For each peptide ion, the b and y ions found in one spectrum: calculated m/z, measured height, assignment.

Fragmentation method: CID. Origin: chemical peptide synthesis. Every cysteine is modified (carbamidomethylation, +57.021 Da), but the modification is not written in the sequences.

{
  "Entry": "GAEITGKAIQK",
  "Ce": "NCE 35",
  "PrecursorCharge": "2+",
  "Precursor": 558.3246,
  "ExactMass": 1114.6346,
  "data": [[745.457,999,"y7+"],[644.409,609,"y6+"],[429.774,420,"y8++"],[258.108,390,"b3+"],[494.295,330,"y9++"],[841.478,260,"b9+"],[485.272,250,"b10++"],[459.293,210,"y4+"],[858.541,210,"y8+"],[969.536,200,"b10+"],[728.394,160,"b8+"],[472.240,140,"b5+"],[371.193,90,"b4+"],[529.814,80,"y10++"],[388.255,70,"y3+"],[587.388,70,"y5+"],[987.583,70,"y9+"],[275.171,60,"y2+"],[373.232,60,"y7++"],[657.357,50,"b7+"],[421.243,40,"b9++"],[529.262,40,"b6+"]]
}

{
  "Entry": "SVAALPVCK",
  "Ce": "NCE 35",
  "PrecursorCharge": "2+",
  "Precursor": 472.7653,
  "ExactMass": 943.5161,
  "data": [[758.423,999,"y7+"],[503.265,869,"y4+"],[442.266,350,"b5+"],[187.108,300,"b2+"],[616.349,290,"y5+"],[687.386,220,"y6+"],[329.182,150,"b4+"],[379.715,150,"y7++"],[258.145,140,"b3+"],[798.418,90,"b8+"],[147.113,20,"y1+"],[307.143,20,"y2+"],[308.678,20,"y5++"],[429.249,10,"y8++"],[638.387,10,"b7+"]]
}

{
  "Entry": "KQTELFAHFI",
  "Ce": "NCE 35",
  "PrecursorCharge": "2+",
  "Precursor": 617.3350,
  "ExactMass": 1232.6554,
  "data": [[478.253,999,"b8++"],[551.788,959,"b9++"],[818.441,300,"b7+"],[955.500,270,"b8+"],[977.509,210,"y8+"],[1105.568,190,"y9+"],[747.419,180,"y6+"],[487.266,170,"y4+"],[416.229,150,"y3+"],[279.170,140,"y2+"],[634.335,120,"y5+"],[600.335,110,"b5+"],[257.161,50,"b2+"],[876.461,50,"y7+"],[553.287,40,"y9++"],[358.208,10,"b3+"]]
}

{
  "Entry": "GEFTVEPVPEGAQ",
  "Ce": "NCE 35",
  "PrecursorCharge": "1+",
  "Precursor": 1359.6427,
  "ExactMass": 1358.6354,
  "data": [[501.230,999,"y5+"],[697.352,829,"y7+"],[1213.573,729,"b12+"],[859.420,549,"b8+"],[826.394,360,"y8+"],[1085.515,250,"b10+"],[1142.536,110,"b11+"],[1173.579,90,"y11+"],[925.463,60,"y9+"],[1026.510,50,"y10+"],[663.298,40,"b6+"],[534.256,30,"b5+"],[760.351,30,"b7+"],[956.472,30,"b9+"],[600.299,20,"y6+"]]
}

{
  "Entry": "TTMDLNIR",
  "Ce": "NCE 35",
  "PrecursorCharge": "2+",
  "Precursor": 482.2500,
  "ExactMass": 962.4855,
  "data": [[761.397,999,"y6+"],[630.357,305,"y5+"],[203.103,256,"b2+"],[381.202,146,"y6++"],[175.119,122,"y1+"],[402.246,110,"y3+"],[515.330,97,"y4+"],[315.682,85,"y5++"],[431.726,61,"y7++"],[449.170,49,"b4+"],[288.203,37,"y2+"],[562.254,37,"b5+"],[789.381,24,"b7+"],[862.445,12,"y7+"]]
}

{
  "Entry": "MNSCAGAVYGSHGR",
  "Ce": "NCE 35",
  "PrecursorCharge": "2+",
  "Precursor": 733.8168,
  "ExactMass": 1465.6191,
  "data": [[676.316,999,"y6+"],[903.443,649,"y9+"],[775.385,539,"y7+"],[513.253,490,"y5+"],[974.480,340,"y10+"],[611.275,330,"y12++"],[846.422,220,"y8+"],[668.297,150,"y13++"],[1221.543,150,"y12+"],[1134.511,130,"y11+"],[456.231,110,"y4+"],[369.199,100,"y3+"],[567.759,100,"y11++"],[791.317,90,"b8+"],[1235.493,90,"b12+"],[692.249,80,"b7+"],[333.123,50,"b3+"],[564.190,50,"b5+"],[954.381,50,"b9+"],[1292.515,40,"b13+"],[232.140,30,"y2+"],[246.091,30,"b2+"],[1098.434,30,"b11+"],[487.744,20,"y10++"],[493.153,20,"b4+"],[618.250,20,"b12++"],[621.212,20,"b6+"],[1011.402,20,"b10+"],[646.761,10,"b13++"],[1335.586,10,"y13+"]]
}

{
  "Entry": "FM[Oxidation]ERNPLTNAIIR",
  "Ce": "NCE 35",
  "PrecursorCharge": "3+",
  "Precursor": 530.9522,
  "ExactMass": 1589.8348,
  "data": [[687.415,999,"y6+"],[452.721,662,"b7++"],[586.367,430,"y5+"],[503.245,337,"b8++"],[595.785,256,"b10++"],[648.873,244,"y11++"],[401.287,232,"y3+"],[396.179,197,"b6++"],[472.324,139,"y4+"],[694.298,116,"b5+"],[449.279,105,"y8++"],[288.203,81,"y2+"],[344.211,81,"y6++"],[560.266,70,"b9++"],[652.327,58,"b11++"],[722.390,58,"y12++"],[904.435,58,"b7+"],[295.111,35,"b2+"],[584.352,35,"y10++"],[175.119,23,"y1+"],[293.687,23,"y5++"],[347.652,23,"b5++"],[424.154,23,"b3+"],[506.301,23,"y9++"],[708.869,23,"b12++"],[800.499,23,"y7+"],[1005.482,12,"b8+"]]
}

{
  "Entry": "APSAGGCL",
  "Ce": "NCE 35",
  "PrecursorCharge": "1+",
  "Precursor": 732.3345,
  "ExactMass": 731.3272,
  "data": [[601.240,999,"b7+"],[661.297,519,"y7+"],[477.213,500,"y5+"],[564.245,360,"y6+"],[441.209,290,"b6+"],[292.133,170,"y2+"],[406.175,150,"y4+"],[327.166,140,"b4+"],[384.188,130,"b5+"],[256.129,70,"b3+"],[349.154,70,"y3+"]]
}

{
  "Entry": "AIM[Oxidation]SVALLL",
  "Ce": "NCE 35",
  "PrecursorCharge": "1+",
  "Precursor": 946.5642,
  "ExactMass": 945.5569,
  "data": [[815.470,999,"b8+"],[702.385,400,"b7+"],[589.301,70,"b6+"],[518.264,20,"b5+"]]
}